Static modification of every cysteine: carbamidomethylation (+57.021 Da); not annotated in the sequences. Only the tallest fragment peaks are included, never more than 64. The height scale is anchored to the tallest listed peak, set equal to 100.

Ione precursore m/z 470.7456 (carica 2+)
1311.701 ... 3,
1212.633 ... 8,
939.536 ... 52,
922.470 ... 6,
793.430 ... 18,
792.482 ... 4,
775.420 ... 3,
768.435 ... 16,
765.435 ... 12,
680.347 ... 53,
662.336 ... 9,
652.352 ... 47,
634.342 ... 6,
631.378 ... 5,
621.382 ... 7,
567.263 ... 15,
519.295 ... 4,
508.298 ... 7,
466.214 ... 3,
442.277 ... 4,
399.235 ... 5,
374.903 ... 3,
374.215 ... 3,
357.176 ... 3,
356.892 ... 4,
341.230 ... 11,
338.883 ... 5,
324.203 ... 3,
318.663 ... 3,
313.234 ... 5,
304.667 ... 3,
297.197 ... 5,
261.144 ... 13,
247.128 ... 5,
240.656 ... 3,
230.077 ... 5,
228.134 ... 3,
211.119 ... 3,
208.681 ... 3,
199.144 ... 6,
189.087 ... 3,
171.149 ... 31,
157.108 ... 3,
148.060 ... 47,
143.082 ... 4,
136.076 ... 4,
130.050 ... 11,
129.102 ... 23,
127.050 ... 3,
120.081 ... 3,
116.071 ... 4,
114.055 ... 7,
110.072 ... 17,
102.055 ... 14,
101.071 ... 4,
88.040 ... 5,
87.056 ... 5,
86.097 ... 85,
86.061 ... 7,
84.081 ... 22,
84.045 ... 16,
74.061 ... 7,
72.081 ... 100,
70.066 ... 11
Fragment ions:
- 148.06: y1 +E
- 261.14: y2 +L
- 631.38: y5 +RTL
- 768.44: y6 +H
- 466.21: b4
- 567.26: b5 +T
- 680.35: b6 +L
- 793.43: b7 +L
- 130.05: y1-H2O
- 662.34: b6-H2O
- 775.42: b7-H2O
- 652.35: a6
- 765.44: a7
- 508.30: int(HRTL)
- 74.06: imm T
- 84.05: imm E-H2O
- 86.10: imm L/I
- 88.04: imm D
- 102.06: imm E
- 110.07: imm H
ID: GDHRTLLE
Match confidence: 99%
Alternative assignments: -
Modified residues: none | Precursor mass error: -0.8 ppm | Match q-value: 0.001

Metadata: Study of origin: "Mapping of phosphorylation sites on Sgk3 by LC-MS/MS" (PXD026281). Sample from Homo sapiens. Experimental condition: strain: HEK 293T cells (expression host); material: purified recombinant Sgk3 protein; extract: GluC digest. Proteolytic enzyme: Glu-C. Spectrometer: Q Exactive. Processing: isotope clusters collapsed and converted to charge 1; other peaks left as measured.